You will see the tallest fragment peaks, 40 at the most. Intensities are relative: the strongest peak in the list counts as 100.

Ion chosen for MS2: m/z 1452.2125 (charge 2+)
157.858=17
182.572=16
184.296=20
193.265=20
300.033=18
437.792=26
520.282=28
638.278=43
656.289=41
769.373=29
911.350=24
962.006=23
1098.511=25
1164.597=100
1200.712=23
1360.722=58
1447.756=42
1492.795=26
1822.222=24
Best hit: [+26.0157]-IGEGDTGLNTGGMGAVSPVPYVDAVLMEK
Chance of being right: 40%
Observed mass: 2902.410 Da
Assigned peaks:
157.858=17 [none]
182.572=16 [none]
184.296=20 [none]
193.265=20 [none]
300.033=18 [none]
437.792=26 [none]
520.282=28 [y4]
638.278=43 [b7-H2O]
656.289=41 [b7]
769.373=29 [b8]
911.350=24 [none]
962.006=23 [none]
1098.511=25 [b12]
1164.597=100 [y10]
1200.712=23 [none]
1360.722=58 [y12]
1447.756=42 [y13]
1492.795=26 [none]
1822.222=24 [none]

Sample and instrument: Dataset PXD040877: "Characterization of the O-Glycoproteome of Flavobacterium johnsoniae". The specimen is from Flavobacterium johnsoniae UW101. Conditions of this sample: strain: UW101; extract: SDS-PAGE gel bands, trypsin digest. Protein cleavage by trypsin. Run on Orbitrap Fusion Lumos.